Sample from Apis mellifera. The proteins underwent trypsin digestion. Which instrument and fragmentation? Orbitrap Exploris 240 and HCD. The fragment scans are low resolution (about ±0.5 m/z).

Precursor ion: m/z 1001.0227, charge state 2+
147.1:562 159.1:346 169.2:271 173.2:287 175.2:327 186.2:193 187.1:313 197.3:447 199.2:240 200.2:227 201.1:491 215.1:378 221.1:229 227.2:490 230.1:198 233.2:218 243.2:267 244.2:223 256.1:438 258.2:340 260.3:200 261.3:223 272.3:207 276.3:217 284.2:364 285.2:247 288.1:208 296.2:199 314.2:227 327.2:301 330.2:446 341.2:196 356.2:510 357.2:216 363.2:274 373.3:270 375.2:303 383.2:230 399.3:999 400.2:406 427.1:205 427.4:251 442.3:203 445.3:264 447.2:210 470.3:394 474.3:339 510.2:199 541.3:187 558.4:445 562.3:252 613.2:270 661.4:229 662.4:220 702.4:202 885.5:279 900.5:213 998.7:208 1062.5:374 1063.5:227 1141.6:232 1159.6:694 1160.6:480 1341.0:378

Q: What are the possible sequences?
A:
1. RPGYTAPAALLNDVAQSEK, 0.99

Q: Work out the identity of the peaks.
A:
  147.1 y1
  276.3 y2
  363.2 y3
  474.3 b4
  558.4 b5-17
  562.3 y5
  661.4 y6
  885.5 b9
  998.7 b10
  1341.0 b13

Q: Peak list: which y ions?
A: y1, y2, y3, y5 and y6.